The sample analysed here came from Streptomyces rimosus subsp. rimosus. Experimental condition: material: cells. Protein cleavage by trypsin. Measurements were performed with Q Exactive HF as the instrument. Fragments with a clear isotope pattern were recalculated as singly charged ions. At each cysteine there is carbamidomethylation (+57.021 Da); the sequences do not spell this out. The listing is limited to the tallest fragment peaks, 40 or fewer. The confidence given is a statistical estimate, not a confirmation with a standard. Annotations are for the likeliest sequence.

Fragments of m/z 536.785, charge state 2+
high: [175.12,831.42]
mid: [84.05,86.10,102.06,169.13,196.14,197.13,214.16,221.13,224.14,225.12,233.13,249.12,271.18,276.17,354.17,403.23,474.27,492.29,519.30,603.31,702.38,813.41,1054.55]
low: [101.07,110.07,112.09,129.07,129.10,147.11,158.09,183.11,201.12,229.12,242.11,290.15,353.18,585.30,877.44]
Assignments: [(175.12, "y1 +R"), (290.15, "y2 +D"), (403.23, "y3 +I"), (474.27, "y4 +A"), (603.31, "y5 +E"), (702.38, "y6 +V"), (831.42, "y7 +E"), (158.09, "y1-NH3"), (585.30, "y5-H2O"), (813.41, "y7-H2O"), (224.14, "b2-H2O"), (225.12, "b2-NH3"), (353.18, "b3-H2O"), (354.17, "b3-NH3"), (101.07, "a1"), (214.16, "a2"), (201.12, "int. EV-CO"), (229.12, "int. EV"), (84.05, "immonium E-H2O"), (86.10, "immonium L/I"), (102.06, "immonium E"), (112.09, "immonium R-NH3")]
Suggested sequence: QIEVEAIDR
Chance of being right: 99%
Other contenders: none close
Modified residues: none; Chemical formula: C45H77N13O17; Share of listed intensity explained: 60%; Backbone bonds with an ion: 7 of 8; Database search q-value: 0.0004; From protein: Bacterioferritin (bfr, A0ABY3Z9L6); Location: 92-100; Protein's organism: Streptomyces rimosus; Observed mass: 1071.555 Da